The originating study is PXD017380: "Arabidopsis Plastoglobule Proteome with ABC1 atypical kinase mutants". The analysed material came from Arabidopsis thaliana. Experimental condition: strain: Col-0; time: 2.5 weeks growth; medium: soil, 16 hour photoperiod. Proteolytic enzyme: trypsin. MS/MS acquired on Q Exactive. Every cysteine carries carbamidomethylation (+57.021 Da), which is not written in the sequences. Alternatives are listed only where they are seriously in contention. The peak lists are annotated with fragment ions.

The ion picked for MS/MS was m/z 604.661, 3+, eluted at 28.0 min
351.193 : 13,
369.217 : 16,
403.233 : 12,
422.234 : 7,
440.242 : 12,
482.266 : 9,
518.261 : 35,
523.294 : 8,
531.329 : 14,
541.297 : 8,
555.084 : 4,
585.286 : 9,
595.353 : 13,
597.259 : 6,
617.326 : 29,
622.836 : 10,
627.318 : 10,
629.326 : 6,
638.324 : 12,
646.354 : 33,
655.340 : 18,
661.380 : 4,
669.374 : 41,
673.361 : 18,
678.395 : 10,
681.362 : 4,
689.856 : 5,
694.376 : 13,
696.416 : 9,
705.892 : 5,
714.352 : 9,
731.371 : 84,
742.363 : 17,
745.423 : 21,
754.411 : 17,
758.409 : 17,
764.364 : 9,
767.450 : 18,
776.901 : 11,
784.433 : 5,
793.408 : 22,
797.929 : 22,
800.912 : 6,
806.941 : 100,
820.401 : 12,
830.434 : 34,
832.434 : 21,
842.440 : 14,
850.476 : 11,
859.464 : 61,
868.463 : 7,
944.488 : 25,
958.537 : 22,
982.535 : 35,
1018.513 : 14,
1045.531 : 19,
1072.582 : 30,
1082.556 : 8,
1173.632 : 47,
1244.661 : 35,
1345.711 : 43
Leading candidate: not identified
Measured neutral mass: 1810.961 Da